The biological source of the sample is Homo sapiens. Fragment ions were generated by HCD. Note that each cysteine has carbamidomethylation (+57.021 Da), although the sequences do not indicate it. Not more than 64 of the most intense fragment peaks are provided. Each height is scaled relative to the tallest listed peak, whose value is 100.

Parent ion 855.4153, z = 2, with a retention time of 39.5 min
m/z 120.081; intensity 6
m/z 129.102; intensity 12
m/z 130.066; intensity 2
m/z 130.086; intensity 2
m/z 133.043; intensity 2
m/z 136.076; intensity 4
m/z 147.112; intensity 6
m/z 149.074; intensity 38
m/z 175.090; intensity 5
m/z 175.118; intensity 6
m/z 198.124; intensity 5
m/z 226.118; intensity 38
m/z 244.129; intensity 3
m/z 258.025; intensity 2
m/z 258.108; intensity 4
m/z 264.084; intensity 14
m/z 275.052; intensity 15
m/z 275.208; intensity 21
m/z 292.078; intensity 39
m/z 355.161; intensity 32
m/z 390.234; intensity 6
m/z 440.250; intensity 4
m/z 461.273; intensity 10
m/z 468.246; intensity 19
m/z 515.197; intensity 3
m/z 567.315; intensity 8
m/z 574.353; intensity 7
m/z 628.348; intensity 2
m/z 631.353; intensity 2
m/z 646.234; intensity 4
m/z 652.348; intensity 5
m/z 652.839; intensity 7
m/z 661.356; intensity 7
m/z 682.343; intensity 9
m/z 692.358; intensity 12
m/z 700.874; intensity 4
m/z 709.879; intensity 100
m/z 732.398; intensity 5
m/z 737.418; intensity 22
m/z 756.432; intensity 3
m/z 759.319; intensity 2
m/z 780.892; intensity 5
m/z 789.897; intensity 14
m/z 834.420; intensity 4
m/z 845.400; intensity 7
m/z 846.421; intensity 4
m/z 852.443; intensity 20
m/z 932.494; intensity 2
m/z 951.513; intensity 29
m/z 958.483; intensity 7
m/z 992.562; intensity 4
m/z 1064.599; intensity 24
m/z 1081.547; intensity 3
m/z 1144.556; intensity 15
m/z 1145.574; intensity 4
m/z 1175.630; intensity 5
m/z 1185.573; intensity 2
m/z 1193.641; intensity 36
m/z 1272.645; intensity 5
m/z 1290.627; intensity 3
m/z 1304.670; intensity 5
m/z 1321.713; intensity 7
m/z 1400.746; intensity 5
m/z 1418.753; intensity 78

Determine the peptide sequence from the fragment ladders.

The neutral mass of the precursor (m/z 855.4153, 2+) is 1708.816 Da.

From the C-terminus, the y series, with water plus one proton (19.018) as its origin:
y1 147.112: +128.094 = K
y2 275.208: +128.096 = K
y3 390.234: +115.026 = D
y4 461.273: +71.039 = A
y5 574.353: +113.080 = L/I
y6 737.418: +163.065 = Y
y7 852.443: +115.025 = D
y8 951.513: +99.070 = V
y9 1064.599: +113.086 = L/I
y10 1193.641: +129.042 = E
y11 1321.713: +128.072 = Q
y12 1418.753: +97.040 = P
MH+ exceeds the last y ion by 291.07, corresponding to a gap that could be C(+57.02) + M

b fragments, read from the N-terminus, starting with one proton (1.007):
b2 292.078: +291.071 = a gap that could be C(+57.02) + M
b 646.234: +354.156 = a gap of unknown composition
b 759.319: +113.085 = L/I

Result: [gap 291.071]PQELVDYLADKK, incomplete where a mass is shown. I and L are not distinguished.

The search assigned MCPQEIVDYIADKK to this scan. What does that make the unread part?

- MC[Carbamidomethyl]: calculated 291.071, observed 291.071
Calculated mass 1708.816 Da; observed 1708.816 Da.

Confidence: 0.99
Fragment matches:
- 129.102: y1-H2O
- 130.086: y1-NH3
- 133.043: imm C(cam)
- 136.076: imm Y
- 147.112: y1
- 198.124: internal PQ-CO
- 226.118: internal PQ
- 244.129: internal DK
- 258.108: internal QE
- 264.084: a2
- 275.208: y2
- 292.078: b2
- 355.161: internal PQE
- 390.234: y3
- 461.273: y4
- 468.246: internal PQEI
- 567.315: internal PQEIV
- 574.353: y5
- 646.234: b5
- 652.348: y11-H2O(2+)
- 652.839: y11-NH3(2+)
- 661.356: y11(2+)
- 682.343: internal PQEIVD
- 700.874: y12-H2O(2+)
- 709.879: y12(2+)
- 737.418: y6
- 759.319: b6
- 780.892: y13-H2O(2+)
- 789.897: y13(2+)
- 846.421: p-H2O(2+)
- 852.443: y7
- 951.513: y8
- 1064.599: y9
- 1175.630: y10-H2O
- 1193.641: y10
- 1304.670: y11-NH3
- 1321.713: y11
- 1400.746: y12-H2O
- 1418.753: y12